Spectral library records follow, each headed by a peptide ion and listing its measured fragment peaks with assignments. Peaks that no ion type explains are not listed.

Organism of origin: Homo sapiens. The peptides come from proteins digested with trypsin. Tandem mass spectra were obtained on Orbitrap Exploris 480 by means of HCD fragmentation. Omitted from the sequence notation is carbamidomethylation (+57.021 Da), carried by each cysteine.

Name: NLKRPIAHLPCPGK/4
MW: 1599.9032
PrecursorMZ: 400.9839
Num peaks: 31
186.1238 33 y2-H2O
200.1397 220 a2
204.1345 103 y2
228.1346 41 b2
230.0960 116 internal-PC-CO
256.6691 36 b4(2+)
258.0909 163 internal-PC
270.1452 41 y7(3+)
279.6391 630 y5(2+)
283.1768 60 y3-H2O
301.1874 688 y3
310.8596 74 b8(3+)
336.1812 99 y6(2+)
348.5551 48 b9(3+)
396.7271 418 precursor-NH3(4+)
396.9779 265 precursor-NH3(4+) 13C
412.1653 34 internal-PCPG
434.2492 77 b11(3+)
444.1923 33 y4-NH3
457.2724 160 b8-NH3(2+)
458.6003 248 y12(3+)
461.2182 146 y4
465.7859 999 b8(2+)
496.2946 172 y13(3+)
513.8141 53 b9-NH3(2+)
522.3278 391 b9(2+)
545.2981 51 y10(2+)
558.2709 579 y5
650.8698 79 b11(2+)
671.3528 72 y6
793.5048 56 b7
Est. probability: 0.99

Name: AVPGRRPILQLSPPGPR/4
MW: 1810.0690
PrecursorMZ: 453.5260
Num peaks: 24
155.0818 41 internal-PG
171.1130 128 b2
173.1288 57 internal-LS-CO
175.1190 121 y1
201.1241 35 internal-LS
213.6270 89 y4(2+)
262.1534 928 y5(2+)
272.1726 40 y2
329.1932 85 y3
363.5617 64 b10(3+)
409.2195 69 y4-NH3
424.2653 35 b8(2+)
426.2468 898 y4
430.2691 181 b12(3+)
480.8110 87 b9(2+)
506.2728 33 y5-NH3
523.2996 999 y5
544.8387 903 b10(2+)
547.6628 49 y15(3+)
547.9970 68 y15(3+) 13C
601.3810 689 b11(2+)
610.3312 65 y6
635.8917 339 b12-H2O(2+)
644.8967 960 b12(2+)
Est. probability: 0.99